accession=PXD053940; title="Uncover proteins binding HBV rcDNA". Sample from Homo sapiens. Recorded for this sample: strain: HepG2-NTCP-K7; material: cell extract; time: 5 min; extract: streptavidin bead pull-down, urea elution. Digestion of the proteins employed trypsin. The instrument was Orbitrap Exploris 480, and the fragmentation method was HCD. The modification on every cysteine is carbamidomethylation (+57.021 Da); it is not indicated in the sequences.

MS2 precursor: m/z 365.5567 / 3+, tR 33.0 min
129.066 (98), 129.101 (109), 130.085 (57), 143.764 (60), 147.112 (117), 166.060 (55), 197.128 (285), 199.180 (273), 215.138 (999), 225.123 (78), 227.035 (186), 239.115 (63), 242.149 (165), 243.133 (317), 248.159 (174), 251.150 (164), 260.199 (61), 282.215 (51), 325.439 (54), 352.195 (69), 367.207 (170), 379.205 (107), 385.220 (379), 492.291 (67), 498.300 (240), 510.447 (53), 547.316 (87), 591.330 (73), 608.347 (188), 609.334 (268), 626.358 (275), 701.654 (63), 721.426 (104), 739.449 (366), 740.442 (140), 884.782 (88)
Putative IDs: {"LEILQIHTK": "near certain, 99%"}
Theoretical neutral mass: 1093.6495 Da | Intensity explained: 72% | Backbone bonds with an ion: 7 of 8 | Source protein: Transitional endoplasmic reticulum ATPase (VCP, P55072) | Taxon: Homo sapiens | Measured neutral mass: 1093.648 Da
Interpreted peaks: 215.138 -> a2, 385.220 -> y3, 739.449 -> y6, 243.133 -> b2, 626.358 -> y5, 609.334 -> y5-NH3, 498.300 -> y4, 608.347 -> y5-H2O, 248.159 -> y2, 367.207 -> y3-H2O, 242.149 -> int LQ, 251.150 -> int IH, 147.112 -> y1, 129.101 -> y1-H2O, 379.205 -> int QIH, 721.426 -> y6-H2O, 225.123 -> b2-H2O, 352.195 -> int IHT, 492.291 -> int LQIH, 130.085 -> y1-NH3